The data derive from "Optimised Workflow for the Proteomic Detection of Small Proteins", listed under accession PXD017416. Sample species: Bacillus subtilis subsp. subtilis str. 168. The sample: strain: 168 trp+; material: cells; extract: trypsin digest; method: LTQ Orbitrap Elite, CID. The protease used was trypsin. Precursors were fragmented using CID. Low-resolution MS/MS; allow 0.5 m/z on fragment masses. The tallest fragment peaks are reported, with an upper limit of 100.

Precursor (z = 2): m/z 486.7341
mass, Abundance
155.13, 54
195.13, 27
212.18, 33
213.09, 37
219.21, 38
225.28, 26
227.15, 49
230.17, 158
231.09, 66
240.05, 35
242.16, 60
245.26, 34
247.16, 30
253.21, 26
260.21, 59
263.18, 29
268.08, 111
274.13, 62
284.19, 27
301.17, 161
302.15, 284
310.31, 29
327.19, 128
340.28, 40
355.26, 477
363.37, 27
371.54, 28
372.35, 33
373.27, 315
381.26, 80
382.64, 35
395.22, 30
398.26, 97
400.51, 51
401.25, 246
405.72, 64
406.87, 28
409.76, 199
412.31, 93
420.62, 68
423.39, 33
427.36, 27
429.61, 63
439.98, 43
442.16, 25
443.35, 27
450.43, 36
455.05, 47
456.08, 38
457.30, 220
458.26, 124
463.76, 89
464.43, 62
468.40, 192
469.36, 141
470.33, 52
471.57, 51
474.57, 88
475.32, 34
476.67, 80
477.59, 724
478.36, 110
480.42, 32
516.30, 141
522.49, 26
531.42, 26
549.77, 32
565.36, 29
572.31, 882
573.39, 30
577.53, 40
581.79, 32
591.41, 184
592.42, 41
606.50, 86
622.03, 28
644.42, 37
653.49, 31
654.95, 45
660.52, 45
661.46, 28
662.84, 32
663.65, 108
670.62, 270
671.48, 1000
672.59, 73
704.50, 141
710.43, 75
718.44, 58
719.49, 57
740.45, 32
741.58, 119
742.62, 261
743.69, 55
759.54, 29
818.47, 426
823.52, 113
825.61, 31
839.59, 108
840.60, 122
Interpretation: GPFVDGHLM
Reliability: 99%
Competing matches: n/a
PTMs: none | Bond coverage: 6 of 8 | Protein match: Small ribosomal subunit protein uS19 (rpsS, P21476) | Location: 8-16 | Taxon: Bacillus subtilis | Cleavage: one end was not made by the enzyme | Stretches of unproven order: G1-P2, G6-H7
Peak identities: y6+ 671.48 | y5+ 572.31 | precursor-H2O++ 477.59 | y7+ 818.47 | b3+ 302.15 | b4+ 401.25 | y4+ 457.30 | y7++ 409.76 | b5+ 516.30 | b8+ 823.52 | b8++ 412.31 | b7+ 710.43 | y6+ iso1 672.59 | a3+ 274.13 | b2+ 155.13 | y2+ 263.18 | b3-H2O+ 284.19